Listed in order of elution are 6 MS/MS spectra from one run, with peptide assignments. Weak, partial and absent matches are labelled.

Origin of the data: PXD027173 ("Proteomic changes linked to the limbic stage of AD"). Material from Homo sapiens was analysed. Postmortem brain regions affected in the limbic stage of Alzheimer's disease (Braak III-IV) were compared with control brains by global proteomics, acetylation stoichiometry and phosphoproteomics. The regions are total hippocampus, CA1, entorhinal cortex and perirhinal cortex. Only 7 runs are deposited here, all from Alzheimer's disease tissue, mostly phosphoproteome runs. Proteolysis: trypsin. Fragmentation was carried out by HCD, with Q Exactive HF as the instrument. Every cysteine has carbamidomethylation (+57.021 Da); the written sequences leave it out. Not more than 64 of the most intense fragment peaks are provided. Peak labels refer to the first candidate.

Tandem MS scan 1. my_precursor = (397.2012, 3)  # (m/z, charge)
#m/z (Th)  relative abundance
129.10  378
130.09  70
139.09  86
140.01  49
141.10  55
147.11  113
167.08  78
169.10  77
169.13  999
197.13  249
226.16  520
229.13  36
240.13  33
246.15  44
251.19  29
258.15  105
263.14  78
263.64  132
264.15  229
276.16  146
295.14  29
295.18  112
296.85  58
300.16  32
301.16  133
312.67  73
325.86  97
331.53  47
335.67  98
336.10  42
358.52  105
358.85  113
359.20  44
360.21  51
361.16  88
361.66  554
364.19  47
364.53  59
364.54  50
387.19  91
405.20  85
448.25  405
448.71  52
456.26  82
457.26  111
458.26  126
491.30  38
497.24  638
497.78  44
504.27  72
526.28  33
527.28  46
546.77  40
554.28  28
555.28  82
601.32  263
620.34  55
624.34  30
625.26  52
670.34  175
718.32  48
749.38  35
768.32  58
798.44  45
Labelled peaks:
129.10: y1-H2O
130.09: y1-NH3
147.11: y1
246.15: y4-H3PO4^2
295.14: y4^2
301.16: b5^2
364.54: prec-H3PO4^3
448.71: b7^2
491.30: y4-H3PO4
601.32: b5
620.34: y5-H3PO4
718.32: y5
798.44: b7-H3PO4
Peptide: LKETEKS[Phospho]FK
P(correct): 0.90
Alternatives: none in contention
PTMs: phosphorylation on S7
Molecular formula: C50H85N12O19P
Theoretical neutral mass: 1188.5792 Da
Precursor error: +2.2 ppm
Neutral mass: 1188.582 Da
Order taken from the database: L1-T4, K6-S7

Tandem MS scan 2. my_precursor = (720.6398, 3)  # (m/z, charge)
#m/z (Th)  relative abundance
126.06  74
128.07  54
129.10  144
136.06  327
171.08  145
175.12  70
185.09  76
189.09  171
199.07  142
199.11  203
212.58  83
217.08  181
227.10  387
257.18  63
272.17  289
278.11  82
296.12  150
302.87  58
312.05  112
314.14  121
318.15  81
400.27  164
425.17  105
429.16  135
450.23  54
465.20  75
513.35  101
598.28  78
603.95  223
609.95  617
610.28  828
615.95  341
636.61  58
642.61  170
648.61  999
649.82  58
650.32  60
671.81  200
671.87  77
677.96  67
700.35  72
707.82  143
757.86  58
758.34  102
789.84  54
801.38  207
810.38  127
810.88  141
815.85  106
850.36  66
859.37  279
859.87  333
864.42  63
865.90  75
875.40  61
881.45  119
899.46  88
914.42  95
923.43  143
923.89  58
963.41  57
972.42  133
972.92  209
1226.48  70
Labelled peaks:
175.12: y1
189.09: a2
199.07: b2-H2O
217.08: b2
257.18: y4^2
272.17: y2
296.12: b3-H2O
314.14: b3
400.27: y3
425.17: b4-H2O
429.16: int(PESD)
450.23: y8-H3PO4^2
513.35: y4
648.61: y18^3
707.82: y13^2
758.34: y14^2
810.38: y16-H3PO4^2
810.88: y16-H3PO4^2 M+1
815.85: y15^2
850.36: y16-H2O^2
859.37: y16^2
859.87: y16^2 M+1
899.46: y8-H3PO4
923.43: y18-H3PO4^2
923.89: y17^2
963.41: y18-H2O^2
972.42: y18^2
972.92: y18^2 M+1
Peptide: ESPESDTGSATTS[Phospho]SDDIKPR
P(correct): 0.50
Alternatives: ESPESDTGSATTSS[Phospho]DDIKPR [0.45]
Localization is not certain.
Neutral mass: 2158.898 Da

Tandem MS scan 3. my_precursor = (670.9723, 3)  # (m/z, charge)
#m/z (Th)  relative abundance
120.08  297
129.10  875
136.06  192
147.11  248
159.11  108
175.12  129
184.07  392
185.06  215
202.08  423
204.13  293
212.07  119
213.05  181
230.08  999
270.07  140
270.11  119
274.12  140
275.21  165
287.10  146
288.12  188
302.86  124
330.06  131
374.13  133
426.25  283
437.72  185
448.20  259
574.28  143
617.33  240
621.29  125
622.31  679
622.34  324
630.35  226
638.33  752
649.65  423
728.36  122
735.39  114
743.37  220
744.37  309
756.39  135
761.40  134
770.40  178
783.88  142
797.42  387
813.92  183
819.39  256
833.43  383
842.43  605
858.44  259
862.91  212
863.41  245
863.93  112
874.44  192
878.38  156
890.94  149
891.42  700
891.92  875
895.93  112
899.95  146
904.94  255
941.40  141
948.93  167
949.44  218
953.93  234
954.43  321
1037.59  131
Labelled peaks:
120.08: immonium F
129.10: y1-H2O
147.11: y1
202.08: a2
212.07: b2-H2O
213.05: b2-NH3
230.08: b2
270.07: b3-NH3
270.11: int(SAE-H2O)
275.21: y2
287.10: b3
288.12: int(SAE)
374.13: b4
743.37: y6
770.40: y13-H3PO4^2
783.88: y12^2
813.92: y14-H3PO4^2
819.39: y13^2
842.43: y15-H3PO4^2
862.91: y14^2
863.41: y14^2 M+1
891.42: y15^2
891.92: y15^2 M+1
899.95: y16-H3PO4^2
948.93: y16^2
949.44: y16^2 M+1
Peptide: NDGSAERPYFMS[Phospho]STLKK
P(correct): 0.45
Alternatives: NDGSAERPYFMSS[Phospho]TLKK [0.30]; NDGSAERPYFMSST[Phospho]LKK [0.20]
Localization is not certain.
Neutral mass: 2009.895 Da

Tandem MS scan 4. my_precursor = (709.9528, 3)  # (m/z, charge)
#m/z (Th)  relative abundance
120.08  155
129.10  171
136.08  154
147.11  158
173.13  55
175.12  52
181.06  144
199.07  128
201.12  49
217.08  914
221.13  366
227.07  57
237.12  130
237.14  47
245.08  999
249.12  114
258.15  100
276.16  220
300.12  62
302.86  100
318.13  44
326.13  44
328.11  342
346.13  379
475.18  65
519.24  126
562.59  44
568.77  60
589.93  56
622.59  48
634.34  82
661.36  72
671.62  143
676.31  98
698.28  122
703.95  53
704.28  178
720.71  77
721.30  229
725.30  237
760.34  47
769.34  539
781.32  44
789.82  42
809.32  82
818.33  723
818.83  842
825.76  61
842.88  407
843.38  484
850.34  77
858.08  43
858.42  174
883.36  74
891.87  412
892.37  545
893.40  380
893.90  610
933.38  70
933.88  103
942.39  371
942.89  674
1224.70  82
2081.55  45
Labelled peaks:
120.08: immonium F
129.10: y1-H2O
136.08: immonium Y
147.11: y1
217.08: a2
221.13: int(TF-CO)
227.07: b2-H2O
245.08: b2
249.12: int(TF)
258.15: y2-H2O
276.16: y2
318.13: a3
328.11: b3-H2O
346.13: b3
475.18: b4-H2O
519.24: y4
676.31: y11-H3PO4^2
703.95: prec-H2O^3
704.28: b11^2
721.30: y6
725.30: y11^2
769.34: y13-H3PO4^2
781.32: y12-NH3^2
789.82: y12^2
809.32: y13-H2O^2
818.33: y13^2
818.83: y13^2 M+1
842.88: y14-H3PO4^2
843.38: y14-H3PO4^2 M+1
850.34: y7
891.87: y14^2
892.37: y14^2 M+1
893.40: y15-H3PO4^2
893.90: y15-H3PO4^2 M+1
933.38: y15-H2O^2
933.88: y15-NH3^2
942.39: y15^2
942.89: y15^2 M+1
Peptide: DETFGEYRS[Phospho]LESDNEEK
P(correct): 0.98
Alternatives: none in contention
PTMs: phosphorylation on S9
Molecular formula: C85H127N22O40P
Theoretical neutral mass: 2126.8318 Da
Precursor error: +2.3 ppm
Neutral mass: 2126.837 Da
Order taken from the database: D1-E2, Y7-L10, S12-D13, N14-E15

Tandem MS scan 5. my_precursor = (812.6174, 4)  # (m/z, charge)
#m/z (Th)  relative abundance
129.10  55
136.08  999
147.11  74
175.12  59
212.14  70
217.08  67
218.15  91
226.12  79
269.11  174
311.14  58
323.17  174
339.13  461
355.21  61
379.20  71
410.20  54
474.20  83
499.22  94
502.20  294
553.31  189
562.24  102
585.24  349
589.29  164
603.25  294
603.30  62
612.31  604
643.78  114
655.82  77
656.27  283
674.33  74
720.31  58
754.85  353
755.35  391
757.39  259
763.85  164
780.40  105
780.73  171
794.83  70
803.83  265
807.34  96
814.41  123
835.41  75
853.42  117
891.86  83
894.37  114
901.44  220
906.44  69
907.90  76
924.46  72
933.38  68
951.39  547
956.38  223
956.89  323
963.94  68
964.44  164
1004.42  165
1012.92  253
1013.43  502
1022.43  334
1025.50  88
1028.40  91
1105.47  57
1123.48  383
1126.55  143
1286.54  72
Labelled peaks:
175.12: y1
226.12: int(GPA)
323.17: int(PPQ)
379.20: y7^2
410.20: int(PPQS)
499.22: b5-H3PO4
589.29: y5
603.30: y12-H2O^2
612.31: y12^2
757.39: y7
814.41: y8
891.86: b15^2
901.44: y9
956.38: b16^2
956.89: b16^2 M+1
963.94: b17-H3PO4^2
1012.92: b17^2
1013.43: b17^2 M+1
1126.55: y11
Peptide: TGEQT[Phospho]PPHEHICLSDELPPQSGPAPTTDR
P(correct): 0.70
Alternatives: T[Phospho]GEQTPPHEHICLSDELPPQSGPAPTTDR [0.20]
Localization is not certain.
Neutral mass: 3246.440 Da

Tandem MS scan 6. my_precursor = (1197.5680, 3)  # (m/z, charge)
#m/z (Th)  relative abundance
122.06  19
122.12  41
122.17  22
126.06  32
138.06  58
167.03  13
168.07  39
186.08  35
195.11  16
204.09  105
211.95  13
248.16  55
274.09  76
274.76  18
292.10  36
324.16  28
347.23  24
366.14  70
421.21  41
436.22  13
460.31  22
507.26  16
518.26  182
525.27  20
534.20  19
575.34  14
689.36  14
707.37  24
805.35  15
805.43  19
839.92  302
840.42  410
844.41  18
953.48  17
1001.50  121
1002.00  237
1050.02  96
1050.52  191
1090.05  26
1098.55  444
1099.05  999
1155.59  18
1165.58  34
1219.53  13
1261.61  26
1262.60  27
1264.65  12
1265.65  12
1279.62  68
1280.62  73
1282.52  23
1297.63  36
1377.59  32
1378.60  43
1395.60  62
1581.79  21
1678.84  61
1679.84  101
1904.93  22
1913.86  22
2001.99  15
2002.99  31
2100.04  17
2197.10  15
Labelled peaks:
248.16: y2
324.16: int(PPE)
347.23: y3
421.21: int(PPPE)
460.31: y4
518.26: int(PPPPE)
525.27: b6-H3PO4
534.20: b5-H2O
575.34: y5
805.35: b8-H2O
805.43: y7
839.92: y15^2
840.42: y15^2 M+1
1001.50: y18^2
1002.00: y18^2 M+1
1050.02: y19^2
1050.52: y19^2 M+1
1098.55: y20^2
1099.05: y20^2 M+1
1165.58: y10
1264.65: y11
1265.65: y11 M+1
1282.52: b12
1297.63: b13-H3PO4
1377.59: b13-H2O
1378.60: b13-H2O M+1
1395.60: b13
1581.79: y14
1678.84: y15
1679.84: y15 M+1
1904.93: y17
2001.99: y18
2002.99: y18 M+1
Peptide: TS[Phospho]PSVASLSENELPPPPEPPGYVCSLTEDLVTK
P(correct): 0.65
Alternatives: T[Phospho]SPSVASLSENELPPPPEPPGYVCSLTEDLVTK [0.15]; TSPS[Phospho]VASLSENELPPPPEPPGYVCSLTEDLVTK [0.10]
Localization is not certain.
Neutral mass: 3589.682 Da